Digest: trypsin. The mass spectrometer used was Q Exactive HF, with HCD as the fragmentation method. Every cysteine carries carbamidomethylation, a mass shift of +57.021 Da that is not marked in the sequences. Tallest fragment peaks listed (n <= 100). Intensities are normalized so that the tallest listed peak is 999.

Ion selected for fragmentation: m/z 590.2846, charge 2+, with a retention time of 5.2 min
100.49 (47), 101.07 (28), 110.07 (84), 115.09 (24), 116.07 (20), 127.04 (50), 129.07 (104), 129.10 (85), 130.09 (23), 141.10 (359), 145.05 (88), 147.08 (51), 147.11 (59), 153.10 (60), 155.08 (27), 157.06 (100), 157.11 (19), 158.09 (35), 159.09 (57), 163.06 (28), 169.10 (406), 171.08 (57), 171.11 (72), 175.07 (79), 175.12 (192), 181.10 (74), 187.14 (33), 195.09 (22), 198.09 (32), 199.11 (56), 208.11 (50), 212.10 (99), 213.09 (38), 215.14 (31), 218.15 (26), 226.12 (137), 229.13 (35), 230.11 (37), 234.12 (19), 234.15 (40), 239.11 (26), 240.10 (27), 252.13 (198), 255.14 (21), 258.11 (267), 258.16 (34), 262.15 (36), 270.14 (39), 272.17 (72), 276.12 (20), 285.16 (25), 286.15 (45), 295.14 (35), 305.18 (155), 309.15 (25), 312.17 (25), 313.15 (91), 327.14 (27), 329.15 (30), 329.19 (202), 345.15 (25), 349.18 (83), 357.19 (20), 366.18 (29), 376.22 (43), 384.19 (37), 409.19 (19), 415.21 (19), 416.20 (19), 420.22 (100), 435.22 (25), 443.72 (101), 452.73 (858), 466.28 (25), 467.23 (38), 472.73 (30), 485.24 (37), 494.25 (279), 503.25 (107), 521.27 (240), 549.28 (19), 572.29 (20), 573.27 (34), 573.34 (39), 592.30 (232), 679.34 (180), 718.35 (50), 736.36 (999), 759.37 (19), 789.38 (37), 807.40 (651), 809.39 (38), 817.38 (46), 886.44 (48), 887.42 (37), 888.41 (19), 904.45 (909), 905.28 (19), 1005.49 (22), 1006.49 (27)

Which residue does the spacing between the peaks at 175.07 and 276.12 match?
Peak-to-peak difference 101.05; matches threonine (T), residue mass 101.05.

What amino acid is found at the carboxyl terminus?
Arginine, i.e. R.

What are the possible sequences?
SSTPAGSATASSR (prob. 99%)

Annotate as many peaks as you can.
736.36  y8
904.45  y10
452.73  y10(2+)
807.40  y9
169.10  internal-PA
141.10  internal-PA-CO
494.25  y11-H2O(2+)
258.11  b3-H2O
521.27  y5
592.30  y6
252.13  internal-TPA-H2O
175.12  y1
679.34  y7
226.12  internal-PAG
503.25  y11(2+)
129.07  internal-AG
443.72  y10-H2O(2+)
420.22  y4
157.06  b2-H2O
313.15  internal-PAGS
349.18  y3
175.07  b2
181.10  internal-TP-H2O
171.11  internal-TP-CO
199.11  internal-TP
147.08  a2
718.35  y8-H2O
886.44  y10-H2O
270.14  internal-TPA
789.38  y9-H2O
384.19  internal-PAGSA
887.42  y10-NH3
262.15  y2
158.09  y1-NH3
101.07  internal-AG-CO
1006.49  y11 iso1
1005.49  y11
276.12  b3
157.11  y1-H2O

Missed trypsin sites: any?
There are none.

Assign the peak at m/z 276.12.
The peak at m/z 276.12 is the ion b3, which here means the first 3 residues (SST), charge 1+.